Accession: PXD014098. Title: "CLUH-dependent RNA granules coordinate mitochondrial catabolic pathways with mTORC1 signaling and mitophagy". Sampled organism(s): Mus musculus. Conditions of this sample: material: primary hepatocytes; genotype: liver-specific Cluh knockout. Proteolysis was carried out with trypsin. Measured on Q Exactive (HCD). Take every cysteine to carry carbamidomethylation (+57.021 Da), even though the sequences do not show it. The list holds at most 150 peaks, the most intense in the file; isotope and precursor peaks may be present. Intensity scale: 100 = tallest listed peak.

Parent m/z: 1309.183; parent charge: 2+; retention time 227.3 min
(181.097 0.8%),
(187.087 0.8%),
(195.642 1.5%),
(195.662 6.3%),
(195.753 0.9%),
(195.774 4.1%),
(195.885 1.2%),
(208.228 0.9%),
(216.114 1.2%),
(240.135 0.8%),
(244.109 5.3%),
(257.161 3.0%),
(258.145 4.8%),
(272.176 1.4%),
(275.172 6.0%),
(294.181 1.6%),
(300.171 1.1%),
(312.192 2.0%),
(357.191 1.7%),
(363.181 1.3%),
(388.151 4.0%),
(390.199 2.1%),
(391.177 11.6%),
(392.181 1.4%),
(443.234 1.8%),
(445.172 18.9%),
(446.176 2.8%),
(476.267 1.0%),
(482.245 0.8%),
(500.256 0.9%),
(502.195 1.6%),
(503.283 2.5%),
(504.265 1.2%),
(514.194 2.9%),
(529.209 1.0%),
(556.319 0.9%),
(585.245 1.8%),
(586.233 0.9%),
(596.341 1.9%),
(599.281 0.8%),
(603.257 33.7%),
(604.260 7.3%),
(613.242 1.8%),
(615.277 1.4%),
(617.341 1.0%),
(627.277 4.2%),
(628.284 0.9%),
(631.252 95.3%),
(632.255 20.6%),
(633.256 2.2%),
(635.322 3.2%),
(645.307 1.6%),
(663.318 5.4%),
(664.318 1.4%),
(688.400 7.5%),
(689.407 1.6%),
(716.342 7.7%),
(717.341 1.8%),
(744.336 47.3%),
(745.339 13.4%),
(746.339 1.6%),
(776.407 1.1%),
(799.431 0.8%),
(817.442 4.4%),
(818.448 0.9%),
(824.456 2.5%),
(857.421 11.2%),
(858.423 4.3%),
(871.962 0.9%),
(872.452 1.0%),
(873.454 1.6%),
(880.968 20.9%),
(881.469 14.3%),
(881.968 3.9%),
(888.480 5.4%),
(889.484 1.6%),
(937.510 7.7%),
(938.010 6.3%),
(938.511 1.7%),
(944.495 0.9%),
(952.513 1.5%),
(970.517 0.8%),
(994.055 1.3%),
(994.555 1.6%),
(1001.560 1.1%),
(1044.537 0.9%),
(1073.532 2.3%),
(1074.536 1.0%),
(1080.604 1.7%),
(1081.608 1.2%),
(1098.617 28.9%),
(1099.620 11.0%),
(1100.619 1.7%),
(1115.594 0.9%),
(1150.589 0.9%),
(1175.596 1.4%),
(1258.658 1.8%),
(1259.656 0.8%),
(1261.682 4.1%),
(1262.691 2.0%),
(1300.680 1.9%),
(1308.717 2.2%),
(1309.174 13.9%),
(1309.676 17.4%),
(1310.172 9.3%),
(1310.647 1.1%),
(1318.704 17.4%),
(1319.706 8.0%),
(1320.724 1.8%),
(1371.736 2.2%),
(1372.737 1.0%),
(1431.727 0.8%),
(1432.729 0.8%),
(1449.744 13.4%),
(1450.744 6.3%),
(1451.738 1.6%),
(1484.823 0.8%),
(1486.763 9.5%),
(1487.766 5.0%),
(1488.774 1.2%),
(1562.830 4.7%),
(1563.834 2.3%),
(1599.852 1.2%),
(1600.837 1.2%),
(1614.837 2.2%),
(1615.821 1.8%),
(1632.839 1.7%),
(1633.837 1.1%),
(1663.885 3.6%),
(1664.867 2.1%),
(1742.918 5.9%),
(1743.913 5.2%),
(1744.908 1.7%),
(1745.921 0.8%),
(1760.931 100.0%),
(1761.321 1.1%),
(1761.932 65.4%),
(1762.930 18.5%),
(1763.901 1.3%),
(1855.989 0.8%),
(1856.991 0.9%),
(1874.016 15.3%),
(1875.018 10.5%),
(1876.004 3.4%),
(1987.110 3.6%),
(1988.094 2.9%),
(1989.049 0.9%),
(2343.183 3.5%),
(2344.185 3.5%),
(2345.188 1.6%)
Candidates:
1. [Gln->pyro-Glu]-QEFGWIIPTLMGYPLAEGKLDQK (fairly high)
Mods: cyclisation to pyroglutamate on the N-terminus; Intensity explained: 88%; Backbone bonds with an ion: 18 of 22; Source protein: Carboxylesterase 1D (Ces1d, Q8VCT4); Protein positions: 352-374; Organism: Mus musculus
Identified fragments: 216.114 [internal GW-CO], 244.109 [internal GW], 257.161 [y2-H2O], 258.145 [y2-NH3], 272.176 [internal WI-CO], 275.172 [y2], 294.181 [internal IPT-H2O], 300.171 [internal WI], 312.192 [internal IPT], 357.191 [internal GWI], 388.151 [b3], 390.199 [y3], 391.177 [internal FGW], 392.181 [internal FGW M+1], 443.234 [internal PTLM], 445.172 [b4], 446.176 [b4 M+1], 500.256 [internal PTLMG], 503.283 [y4], 504.265 [internal FGWI], 596.341 [internal PLAEGK], 603.257 [a5], 604.260 [a5 M+1], 613.242 [b5-H2O], 631.252 [b5], 632.255 [b5 M+1], 633.256 [b5 M+2], 663.318 [internal PTLMGY], 664.318 [internal PTLMGY M+1], 688.400 [y6], 689.407 [y6 M+1], 716.342 [a6], 717.341 [a6 M+1], 744.336 [b6], 745.339 [b6 M+1], 746.339 [b6 M+2], 799.431 [y7-H2O], 817.442 [y7], 818.448 [y7 M+1], 857.421 [b7], 858.423 [b7 M+1], 871.962 [y16-H2O^2+], 872.452 [y16-NH3^2+], 880.968 [y16^2+], 881.469 [y16^2+ M+1], 881.968 [y16^2+ M+2], 888.480 [y8], 889.484 [y8 M+1], 937.510 [y17^2+], 938.010 [y17^2+ M+1], 938.511 [y17^2+ M+2], 994.055 [y18^2+], 994.555 [y18^2+ M+1], 1001.560 [y9], 1080.604 [y10-H2O], 1081.608 [y10-H2O M+1], 1098.617 [y10], 1099.620 [y10 M+1], 1100.619 [y10 M+2], 1115.594 [y20^2+], 1150.589 [b10-H2O], 1261.682 [y11], 1262.691 [y11 M+1], 1309.174 [prec^2+], 1309.676 [prec^2+ M+1], 1310.172 [prec^2+ M+2], 1318.704 [y12], 1319.706 [y12 M+1], 1431.727 [y13-H2O], 1432.729 [y13-NH3], 1449.744 [y13], 1450.744 [y13 M+1], 1451.738 [y13 M+2], 1562.830 [y14], 1563.834 [y14 M+1], 1663.885 [y15], 1742.918 [y16-H2O], 1743.913 [y16-H2O M+1], 1744.908 [y16-H2O M+2], 1745.921 [y16-H2O M+3], 1760.931 [y16], 1761.932 [y16 M+1], 1762.930 [y16 M+2], 1855.989 [y17-H2O], 1856.991 [y17-H2O M+1], 1874.016 [y17], 1875.018 [y17 M+1], 1987.110 [y18], 2343.183 [b21], 2344.185 [b21 M+1], 2345.188 [b21 M+2]